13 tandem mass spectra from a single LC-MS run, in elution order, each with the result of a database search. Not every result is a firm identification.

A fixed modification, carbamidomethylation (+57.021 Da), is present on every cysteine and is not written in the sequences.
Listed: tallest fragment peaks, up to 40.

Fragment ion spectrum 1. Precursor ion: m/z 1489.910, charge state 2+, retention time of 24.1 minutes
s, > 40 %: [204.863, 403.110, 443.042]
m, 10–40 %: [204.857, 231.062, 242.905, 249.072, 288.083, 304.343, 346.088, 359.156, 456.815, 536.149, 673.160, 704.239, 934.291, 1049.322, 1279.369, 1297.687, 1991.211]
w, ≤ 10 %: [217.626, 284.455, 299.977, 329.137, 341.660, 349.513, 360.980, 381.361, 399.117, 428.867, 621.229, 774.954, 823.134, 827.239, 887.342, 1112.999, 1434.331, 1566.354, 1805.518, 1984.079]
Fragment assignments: no ion series assigned
Sequence: not identified

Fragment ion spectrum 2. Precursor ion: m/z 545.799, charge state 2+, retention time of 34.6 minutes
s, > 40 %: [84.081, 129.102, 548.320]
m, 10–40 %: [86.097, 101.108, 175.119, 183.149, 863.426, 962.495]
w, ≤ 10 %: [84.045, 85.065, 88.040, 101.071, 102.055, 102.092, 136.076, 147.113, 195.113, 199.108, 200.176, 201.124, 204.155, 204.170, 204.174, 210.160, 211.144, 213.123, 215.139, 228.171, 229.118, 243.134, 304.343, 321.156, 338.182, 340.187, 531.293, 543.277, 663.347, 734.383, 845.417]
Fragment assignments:
E-H2O immonium	84.045
K-NH3 immonium	84.081
L/I immonium	86.097
D immonium	88.040
a1	101.108
E immonium	102.055
y1	175.119
a2	200.176
int(VE-CO)	201.124
b2-H2O	210.160
b2-NH3	211.144
b2	228.171
int(VE)	229.118
b3-NH3	340.187
y4-NH3	531.293
b5	543.277
y4	548.320
y5	663.347
y6	734.383
y7-H2O	845.417
y7	863.426
y8	962.495
Sequence: KVEADLIM[+15.9949]R
Match probability: 75%
Lower-ranked matches: -

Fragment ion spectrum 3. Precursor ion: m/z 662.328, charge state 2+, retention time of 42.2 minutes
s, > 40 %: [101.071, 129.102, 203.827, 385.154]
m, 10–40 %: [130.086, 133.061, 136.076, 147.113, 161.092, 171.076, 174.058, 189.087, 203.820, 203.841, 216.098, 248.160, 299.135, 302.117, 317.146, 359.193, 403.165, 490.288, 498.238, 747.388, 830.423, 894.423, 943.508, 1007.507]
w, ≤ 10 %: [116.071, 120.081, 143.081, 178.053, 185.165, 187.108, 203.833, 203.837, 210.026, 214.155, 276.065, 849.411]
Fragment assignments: no ion series assigned
Sequence: unknown

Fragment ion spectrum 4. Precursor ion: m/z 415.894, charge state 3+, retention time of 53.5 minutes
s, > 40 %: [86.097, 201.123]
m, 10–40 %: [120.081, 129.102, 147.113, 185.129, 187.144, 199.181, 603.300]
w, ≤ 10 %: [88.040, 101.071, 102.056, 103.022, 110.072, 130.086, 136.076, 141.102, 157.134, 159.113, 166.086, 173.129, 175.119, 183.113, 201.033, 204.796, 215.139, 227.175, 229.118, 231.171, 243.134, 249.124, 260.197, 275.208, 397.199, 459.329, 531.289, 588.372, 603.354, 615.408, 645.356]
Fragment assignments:
L/I immonium	86.097
a1	88.040
Q immonium	101.071
E immonium	102.056
y1-H2O	129.102
y1-NH3	130.086
y1	147.113
int(AL-CO)	157.134
int(AL)	185.129
a2	201.123
b2	229.118
y2	275.208
y4	459.329
y5	588.372
Sequence: DLQDSVEALKK
Match probability: 85%
Lower-ranked matches: -
Formula: C53H92N14O20
Calculated monoisotopic mass: 1244.6612 Da
Bond coverage: 5 of 10
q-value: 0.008

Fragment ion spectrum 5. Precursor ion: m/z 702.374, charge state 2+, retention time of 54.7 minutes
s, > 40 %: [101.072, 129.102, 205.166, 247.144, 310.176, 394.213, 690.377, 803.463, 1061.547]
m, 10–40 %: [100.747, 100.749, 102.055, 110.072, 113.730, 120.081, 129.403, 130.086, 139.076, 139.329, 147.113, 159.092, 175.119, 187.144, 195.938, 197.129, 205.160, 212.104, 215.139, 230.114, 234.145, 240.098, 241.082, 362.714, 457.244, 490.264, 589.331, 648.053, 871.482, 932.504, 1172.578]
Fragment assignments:
Q immonium	101.072
E immonium	102.055
y1	175.119
a2	187.144
b2-H2O	197.129
b2	215.139
y4	490.264
y5	589.331
y6	690.377
y7	803.463
y8	932.504
y9	1061.547
y10-NH3	1172.578
Sequence: ITQEELTVESVR
Match probability: 99%
Lower-ranked matches: -
Formula: C59H102N16O23
Calculated monoisotopic mass: 1402.7304 Da
Bond coverage: 8 of 11
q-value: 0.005

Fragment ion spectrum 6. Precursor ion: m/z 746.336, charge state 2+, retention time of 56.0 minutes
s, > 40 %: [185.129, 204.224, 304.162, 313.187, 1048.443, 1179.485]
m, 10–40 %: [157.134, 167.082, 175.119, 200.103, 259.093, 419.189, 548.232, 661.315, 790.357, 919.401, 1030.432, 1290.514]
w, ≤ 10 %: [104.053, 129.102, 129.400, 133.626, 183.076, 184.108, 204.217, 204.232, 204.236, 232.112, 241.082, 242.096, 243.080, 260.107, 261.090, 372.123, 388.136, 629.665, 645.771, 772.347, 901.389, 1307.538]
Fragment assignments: no ion series assigned
Sequence: unknown

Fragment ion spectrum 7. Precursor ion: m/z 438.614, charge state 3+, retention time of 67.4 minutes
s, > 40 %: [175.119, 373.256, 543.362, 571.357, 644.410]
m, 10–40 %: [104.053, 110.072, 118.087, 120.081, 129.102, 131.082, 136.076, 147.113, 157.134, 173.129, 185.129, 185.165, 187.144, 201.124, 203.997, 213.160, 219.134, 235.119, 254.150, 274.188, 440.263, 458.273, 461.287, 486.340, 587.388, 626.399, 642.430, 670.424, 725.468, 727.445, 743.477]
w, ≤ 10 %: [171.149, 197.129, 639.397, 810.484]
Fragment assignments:
a2	173.129
y1	175.119
b2	201.124
b3-H2O	254.150
y5	587.388
y6	644.410
b7	670.424
b8	727.445
y7	743.477
Sequence: TVASVLVGGKVKR
Match probability: 40%
Lower-ranked matches: -

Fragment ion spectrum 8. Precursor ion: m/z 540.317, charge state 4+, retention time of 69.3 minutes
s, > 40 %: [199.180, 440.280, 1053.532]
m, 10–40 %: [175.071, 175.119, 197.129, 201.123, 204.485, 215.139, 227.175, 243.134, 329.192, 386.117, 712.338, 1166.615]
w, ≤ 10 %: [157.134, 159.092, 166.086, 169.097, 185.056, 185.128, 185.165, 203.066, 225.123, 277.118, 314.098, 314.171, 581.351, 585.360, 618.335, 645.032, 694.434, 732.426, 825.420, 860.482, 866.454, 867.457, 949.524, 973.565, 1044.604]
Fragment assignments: no ion series assigned
Sequence: not identified

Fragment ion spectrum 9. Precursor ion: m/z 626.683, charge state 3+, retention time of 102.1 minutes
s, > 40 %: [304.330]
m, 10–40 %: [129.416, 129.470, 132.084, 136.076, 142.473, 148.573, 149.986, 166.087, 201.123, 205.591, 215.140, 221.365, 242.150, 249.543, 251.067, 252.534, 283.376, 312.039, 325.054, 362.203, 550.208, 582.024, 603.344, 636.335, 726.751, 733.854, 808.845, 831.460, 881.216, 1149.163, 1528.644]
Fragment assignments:
y3	362.203
y5	603.344
b6	636.335
y7	831.460
Sequence: VPNPLDILGQEVLQSQK
Match probability: 85%
Lower-ranked matches: -
Formula: C83H140N22O27
Calculated monoisotopic mass: 1877.0258 Da
Bond coverage: 4 of 16
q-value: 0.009

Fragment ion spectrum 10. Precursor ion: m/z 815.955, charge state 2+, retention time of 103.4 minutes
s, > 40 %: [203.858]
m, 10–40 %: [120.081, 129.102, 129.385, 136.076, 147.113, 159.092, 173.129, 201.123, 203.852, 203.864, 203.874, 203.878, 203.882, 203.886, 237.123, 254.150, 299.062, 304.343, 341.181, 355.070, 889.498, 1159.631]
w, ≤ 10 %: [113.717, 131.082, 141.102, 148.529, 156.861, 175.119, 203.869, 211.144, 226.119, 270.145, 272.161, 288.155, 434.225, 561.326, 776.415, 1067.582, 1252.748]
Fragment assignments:
y1-H2O	129.102
y1	147.113
a2	173.129
b2	201.123
int(LSA-H2O)	254.150
b3-H2O	270.145
int(LSA)	272.161
b3	288.155
b4-H2O	341.181
y4	434.225
y8	776.415
y9	889.498
y12	1159.631
Sequence: SLSALGNVISALAEGTK
Match probability: 90%
Lower-ranked matches: -
Formula: C70H123N19O25
Calculated monoisotopic mass: 1629.8938 Da
Bond coverage: 7 of 16
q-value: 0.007

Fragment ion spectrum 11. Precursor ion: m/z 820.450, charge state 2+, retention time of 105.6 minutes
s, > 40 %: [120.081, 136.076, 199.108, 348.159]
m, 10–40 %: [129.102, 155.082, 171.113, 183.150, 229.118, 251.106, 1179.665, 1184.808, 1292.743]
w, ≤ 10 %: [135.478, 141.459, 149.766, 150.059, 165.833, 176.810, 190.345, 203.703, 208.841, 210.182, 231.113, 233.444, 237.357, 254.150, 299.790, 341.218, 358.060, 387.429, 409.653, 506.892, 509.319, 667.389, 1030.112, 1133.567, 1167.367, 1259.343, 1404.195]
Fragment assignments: no ion series assigned
Sequence: not identified

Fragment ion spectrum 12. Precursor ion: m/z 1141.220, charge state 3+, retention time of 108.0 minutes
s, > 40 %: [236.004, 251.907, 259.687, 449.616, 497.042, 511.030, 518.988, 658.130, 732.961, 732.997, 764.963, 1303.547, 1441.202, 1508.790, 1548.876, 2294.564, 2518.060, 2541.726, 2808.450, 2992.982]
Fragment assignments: no ion series assigned
Sequence: not identified

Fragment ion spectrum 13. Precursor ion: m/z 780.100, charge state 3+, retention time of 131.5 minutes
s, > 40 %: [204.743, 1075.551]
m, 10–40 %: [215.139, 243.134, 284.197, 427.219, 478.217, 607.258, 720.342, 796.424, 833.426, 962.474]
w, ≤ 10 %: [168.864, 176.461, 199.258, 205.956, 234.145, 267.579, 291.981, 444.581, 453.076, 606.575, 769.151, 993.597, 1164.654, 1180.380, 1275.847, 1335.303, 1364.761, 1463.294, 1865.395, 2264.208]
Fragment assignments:
int(EL-CO)	215.139
y2	234.145
int(EL)	243.134
b3	284.197
int(ISPE)	427.219
y4	478.217
y5	607.258
y6	720.342
y7	833.426
y8	962.474
b10	993.597
y9	1075.551
b12	1164.654
Sequence: LGLISPELVANGVIELIEDESK
Match probability: 90%
Lower-ranked matches: -
Formula: C104H176N24O36
Calculated monoisotopic mass: 2337.2679 Da
Bond coverage: 10 of 21
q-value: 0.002

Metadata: Protease used: trypsin. Measurements were performed with Q Exactive as the instrument.